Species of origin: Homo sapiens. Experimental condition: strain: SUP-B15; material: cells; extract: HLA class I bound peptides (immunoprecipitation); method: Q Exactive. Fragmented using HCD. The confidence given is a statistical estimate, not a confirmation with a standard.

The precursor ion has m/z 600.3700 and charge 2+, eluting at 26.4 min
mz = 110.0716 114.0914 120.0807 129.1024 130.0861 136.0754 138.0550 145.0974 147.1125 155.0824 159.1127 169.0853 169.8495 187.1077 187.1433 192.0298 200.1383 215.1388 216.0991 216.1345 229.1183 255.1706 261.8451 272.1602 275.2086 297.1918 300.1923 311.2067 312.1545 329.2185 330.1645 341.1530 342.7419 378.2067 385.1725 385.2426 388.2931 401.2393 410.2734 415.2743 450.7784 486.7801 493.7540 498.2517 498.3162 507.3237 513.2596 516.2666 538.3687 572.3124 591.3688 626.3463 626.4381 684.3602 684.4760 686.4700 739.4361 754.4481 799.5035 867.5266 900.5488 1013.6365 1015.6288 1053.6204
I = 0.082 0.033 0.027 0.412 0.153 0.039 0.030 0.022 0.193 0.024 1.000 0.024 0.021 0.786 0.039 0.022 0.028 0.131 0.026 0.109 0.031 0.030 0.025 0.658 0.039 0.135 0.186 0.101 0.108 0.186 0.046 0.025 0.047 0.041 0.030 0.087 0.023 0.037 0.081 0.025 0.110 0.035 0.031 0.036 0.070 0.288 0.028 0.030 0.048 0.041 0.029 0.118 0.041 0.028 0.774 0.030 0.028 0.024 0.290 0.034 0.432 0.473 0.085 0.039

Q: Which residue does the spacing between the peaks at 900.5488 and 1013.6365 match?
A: Measured gap 113.0877 versus residue mass 113.0841: a match to leucine or isoleucine (L/I).

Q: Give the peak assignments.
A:
mz,ion
129.1024,y1-18
130.0861,y1-17
147.1125,y1
159.1127,a2
187.1077,b2
187.1433,int(LT-28)
200.1383,int(AK)
215.1388,int(LT)
275.2086,y2
297.1918,int(PAK)
300.1923,b3
312.1545,int(LTD-18)
330.1645,int(LTD)
342.7419,y6(2+)
385.1725,int(TDPA)
388.2931,y3
401.2393,b4
410.2734,int(PAKL)
450.7784,y8(2+)
498.2517,b5-18
498.3162,y9-18(2+)
507.3237,y9(2+)
516.2666,b5
538.3687,int(PAKLK)
591.3688,prec-18(2+)
684.3602,b7
684.4760,y6
799.5035,y7
900.5488,y8
1013.6365,y9
1053.6204,b10

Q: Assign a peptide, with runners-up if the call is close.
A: SVLTDPAKLKK
Match probability: 90%

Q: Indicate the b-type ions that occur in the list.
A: b2, b3, b4, b5, b7 and b10.

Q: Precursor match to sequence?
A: Compared with the calculated m/z (600.3715), the error amounts to -2.6 ppm.